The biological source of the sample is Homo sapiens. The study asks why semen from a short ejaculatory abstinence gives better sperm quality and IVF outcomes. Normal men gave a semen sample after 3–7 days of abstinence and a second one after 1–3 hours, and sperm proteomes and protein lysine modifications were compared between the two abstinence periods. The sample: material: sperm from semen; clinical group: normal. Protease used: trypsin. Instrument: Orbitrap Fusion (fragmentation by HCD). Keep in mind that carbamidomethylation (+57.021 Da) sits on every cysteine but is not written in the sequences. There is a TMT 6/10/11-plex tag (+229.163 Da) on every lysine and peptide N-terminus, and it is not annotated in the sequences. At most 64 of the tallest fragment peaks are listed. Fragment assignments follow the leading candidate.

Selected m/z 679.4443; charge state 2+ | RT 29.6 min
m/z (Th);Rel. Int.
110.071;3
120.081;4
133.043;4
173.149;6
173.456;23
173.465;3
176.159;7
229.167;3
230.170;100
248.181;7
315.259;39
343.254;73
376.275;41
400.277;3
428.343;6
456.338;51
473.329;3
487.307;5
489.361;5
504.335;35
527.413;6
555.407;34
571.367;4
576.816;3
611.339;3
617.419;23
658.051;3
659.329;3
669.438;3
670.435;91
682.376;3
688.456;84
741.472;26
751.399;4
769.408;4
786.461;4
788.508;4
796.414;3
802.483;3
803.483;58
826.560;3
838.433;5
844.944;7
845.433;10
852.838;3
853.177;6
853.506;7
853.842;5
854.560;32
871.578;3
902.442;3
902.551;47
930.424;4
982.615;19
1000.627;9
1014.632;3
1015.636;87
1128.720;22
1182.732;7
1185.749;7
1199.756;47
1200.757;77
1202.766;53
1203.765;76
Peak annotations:
y1 +K	376.275
y2 +Q	504.335
y3 +L	617.419
y4 +A	688.456
y5 +D	803.483
y6 +V	902.551
y7 +L	1015.636
b1 +I	343.254
b2 +L	456.338
b3 +V	555.407
b4 +D	670.435
b5 +A	741.472
b6 +L	854.560
b7 +Q	982.615
y2-NH3	487.307
y5-NH3	786.461
a1	315.259
a2	428.343
a3	527.413
a6	826.560
intact tag	230.170
Proposed peptide: ILVDALQK (prob. 99%)
Modifications: only the fixed ones; Precursor error: -0.4 ppm; Intensity explained: 65%; Organism: Homo sapiens